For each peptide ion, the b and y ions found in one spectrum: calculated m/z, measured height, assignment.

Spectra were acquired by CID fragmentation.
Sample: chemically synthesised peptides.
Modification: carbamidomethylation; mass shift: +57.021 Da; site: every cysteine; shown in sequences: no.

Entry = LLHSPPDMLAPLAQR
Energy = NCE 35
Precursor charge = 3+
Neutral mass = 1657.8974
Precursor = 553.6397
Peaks
	175.119=6 "y1"
	226.137=2 "b4++"
	227.175=4 "b2"
	244.153=5 "y4++"
	274.663=1 "b5++"
	292.679=358 "y5++"
	303.178=14 "y2"
	323.190=3 "b6++"
	328.198=99 "y6++"
	364.234=2 "b3"
	374.215=79 "y3"
	384.740=14 "y7++"
	446.223=79 "b8++"
	450.260=11 "y8++"
	451.266=6 "b4"
	487.299=55 "y4"
	548.319=1 "b5"
	556.300=1 "y10++"
	584.352=999 "y5"
	586.810=61 "b11++"
	643.352=61 "b12++"
	645.372=3 "b6"
	648.342=4 "y12++"
	655.389=158 "y6"
	678.871=33 "b13++"
	716.872=15 "y13++"
	742.900=13 "b14++"
	760.399=12 "b7"
	768.473=22 "y7"
	773.414=5 "y14++"
	891.439=45 "b8"
	899.513=2 "y8"
	1004.523=44 "b9"
	1014.540=1 "y9"
	1075.560=132 "b10"
	1111.593=1 "y10"
	1172.613=1 "b11"

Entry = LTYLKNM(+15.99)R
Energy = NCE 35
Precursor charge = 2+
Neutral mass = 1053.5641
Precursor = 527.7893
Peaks
	175.119=75 "y1"
	215.139=54 "b2"
	282.650=44 "y4++"
	310.194=13 "b5++"
	322.154=29 "y2"
	339.192=42 "y5++"
	367.216=9 "b6++"
	378.202=126 "b3"
	420.723=999 "y6++"
	436.197=399 "y3"
	440.733=43 "b7++"
	471.247=378 "y7++"
	491.286=118 "b4"
	564.292=410 "y4"
	619.381=12 "b5"
	677.376=273 "y5"
	733.424=24 "b6"
	840.440=192 "y6"
	880.460=69 "b7"
	941.487=13 "y7"

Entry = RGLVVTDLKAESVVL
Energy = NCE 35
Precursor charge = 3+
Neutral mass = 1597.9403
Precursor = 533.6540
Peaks
	214.130=1 "b2"
	231.170=89 "y2"
	263.179=1 "b5++"
	313.703=4 "b6++"
	327.214=1 "b3"
	330.239=5 "y3"
	371.216=3 "b7++"
	373.226=3 "y7++"
	417.271=46 "y4"
	426.282=5 "b4"
	427.758=14 "b8++"
	429.768=5 "y8++"
	487.282=5 "y9++"
	491.806=14 "b9++"
	525.351=25 "b5"
	527.324=14 "b10++"
	546.313=5 "y5"
	587.340=1 "y11++"
	591.846=170 "b11++"
	617.350=6 "y6"
	626.398=6 "b6"
	635.362=31 "b12++"
	684.896=552 "b13++"
	693.416=3 "y13++"
	734.430=999 "b14++"
	741.425=9 "b7"
	745.445=7 "y7"
	854.509=8 "b8"
	858.529=3 "y8"
	973.556=1 "y9"
	1074.604=1 "y10"

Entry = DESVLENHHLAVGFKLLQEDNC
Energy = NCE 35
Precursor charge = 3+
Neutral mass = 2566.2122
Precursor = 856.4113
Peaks
	245.077=11 "b2"
	293.091=49 "y2"
	332.109=14 "b3"
	408.118=33 "y3"
	431.177=13 "b4"
	531.236=54 "b9++"
	537.161=55 "y4"
	544.261=19 "b5"
	587.778=143 "b10++"
	612.290=11 "y10++"
	623.297=336 "b11++"
	661.824=14 "y11++"
	665.220=130 "y5"
	672.831=404 "b12++"
	673.304=404 "b6"
	697.343=10 "y12++"
	701.341=174 "b13++"
	753.885=45 "y13++"
	774.876=255 "b14++"
	778.304=54 "y6"
	787.347=34 "b7"
	822.414=18 "y14++"
	838.923=226 "b15++"
	890.944=13 "y15++"
	891.388=66 "y7"
	895.465=111 "b16++"
	924.406=32 "b8"
	947.965=78 "y16++"
	952.007=748 "b17++"
	1012.486=138 "y17++"
	1016.037=735 "b18++"
	1019.483=55 "y8"
	1061.465=105 "b9"
	1069.028=322 "y18++"
	1080.558=443 "b19++"
	1118.563=86 "y19++"
	1138.071=663 "b20++"
	1162.079=161 "y20++"
	1166.551=46 "y9"
	1174.549=39 "b10"
	1195.093=999 "b21++"
	1223.573=142 "y10"
	1226.600=8 "y21++"
	1245.586=51 "b11"
	1322.641=61 "y11"
	1344.654=63 "b12"
	1393.678=47 "y12"
	1401.676=6 "b13"
	1506.762=8 "y13"
	1548.744=17 "b14"
	1643.821=1 "y14"
	1676.839=2 "b15"

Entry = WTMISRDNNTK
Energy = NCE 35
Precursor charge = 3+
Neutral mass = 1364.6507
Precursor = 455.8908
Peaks
	147.113=10 "y1"
	248.160=3 "y2"
	288.134=152 "b2"
	362.203=3 "y3"
	374.191=14 "y6++"
	388.200=4 "b6++"
	417.707=138 "y7++"
	419.175=17 "b3"
	445.713=61 "b7++"
	474.249=138 "y8++"
	476.246=34 "y4"
	532.259=1 "b4"
	539.769=999 "y9++"
	590.293=478 "y10++"
	591.273=98 "y5"
	610.280=142 "b10++"
	834.406=7 "y7"
	947.490=7 "y8"